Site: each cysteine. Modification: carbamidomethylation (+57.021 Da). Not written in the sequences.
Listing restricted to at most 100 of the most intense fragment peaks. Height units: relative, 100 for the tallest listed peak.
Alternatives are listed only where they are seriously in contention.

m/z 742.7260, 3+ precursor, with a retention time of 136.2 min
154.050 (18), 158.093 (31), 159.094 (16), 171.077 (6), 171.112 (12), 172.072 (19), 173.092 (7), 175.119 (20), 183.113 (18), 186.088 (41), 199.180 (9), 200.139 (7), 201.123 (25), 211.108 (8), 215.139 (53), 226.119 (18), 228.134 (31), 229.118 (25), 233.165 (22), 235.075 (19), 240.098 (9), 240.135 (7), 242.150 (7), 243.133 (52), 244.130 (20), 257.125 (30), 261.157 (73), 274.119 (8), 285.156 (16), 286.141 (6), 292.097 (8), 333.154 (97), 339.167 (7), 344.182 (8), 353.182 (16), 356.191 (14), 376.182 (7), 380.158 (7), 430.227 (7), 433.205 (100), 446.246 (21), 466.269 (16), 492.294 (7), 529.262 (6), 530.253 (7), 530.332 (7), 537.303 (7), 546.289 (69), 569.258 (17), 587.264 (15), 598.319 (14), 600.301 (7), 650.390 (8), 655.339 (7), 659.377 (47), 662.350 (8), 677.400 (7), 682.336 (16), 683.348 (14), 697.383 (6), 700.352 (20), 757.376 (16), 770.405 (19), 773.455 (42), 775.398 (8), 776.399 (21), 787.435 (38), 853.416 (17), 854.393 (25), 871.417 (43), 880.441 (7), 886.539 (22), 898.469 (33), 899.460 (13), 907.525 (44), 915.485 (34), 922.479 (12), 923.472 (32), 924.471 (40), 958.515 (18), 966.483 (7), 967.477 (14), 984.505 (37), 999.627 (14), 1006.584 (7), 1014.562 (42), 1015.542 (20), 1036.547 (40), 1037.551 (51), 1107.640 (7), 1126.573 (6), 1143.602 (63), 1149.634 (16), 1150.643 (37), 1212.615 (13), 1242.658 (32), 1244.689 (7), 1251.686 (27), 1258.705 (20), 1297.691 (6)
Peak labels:
261.157 y2 +NK
376.182 y3 +D
433.205 y4 +G
546.289 y5 +L
659.377 y6 +L
787.435 y7 +Q
915.485 y8 +Q
1014.562 y9 +V
1143.602 y10 +E
1242.658 y11 +V
243.133 b2 +IE
344.182 b3 +T
530.253 b5 +AD
587.264 b6 +G
700.352 b7 +I
757.376 b8 +G
871.417 b9 +N
984.505 b10 +I
1212.615 b12 +VE
244.130 y2-NH3
529.262 y5-NH3
770.405 y7-NH3
898.469 y8-NH3
1126.573 y10-NH3
569.258 b6-H2O
682.336 b7-H2O
853.416 b9-H2O
854.393 b9-NH3
966.483 b10-H2O
967.477 b10-NH3
215.139 a2
171.112 int(GI)
172.072 int(GN)
173.092 int(TA)
200.139 int(NI-CO)
201.123 int(VE-CO)
211.108 int(VE-H2O)
228.134 int(NI)
229.118 int(VE)
242.150 int(QL)
257.125 int(QQ)
285.156 int(IGN)
286.141 int(DGI)
356.191 int(VQQ)
Suggested sequence: IETADGIGNIVEVQQLLGDNK (very strong, 99%)
Elemental formula: C95H160N26O35; Calculated monoisotopic mass: 2225.1539 Da; Error: +1.0 ppm; Share of listed intensity explained: 53%; Protein: ATP synthase subunit beta, chloroplastic (atpB, A0T0R6)

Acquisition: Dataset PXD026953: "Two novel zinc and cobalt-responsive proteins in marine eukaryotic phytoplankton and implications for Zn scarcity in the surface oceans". The digest was prepared with trypsin. Which instrument? Q Exactive.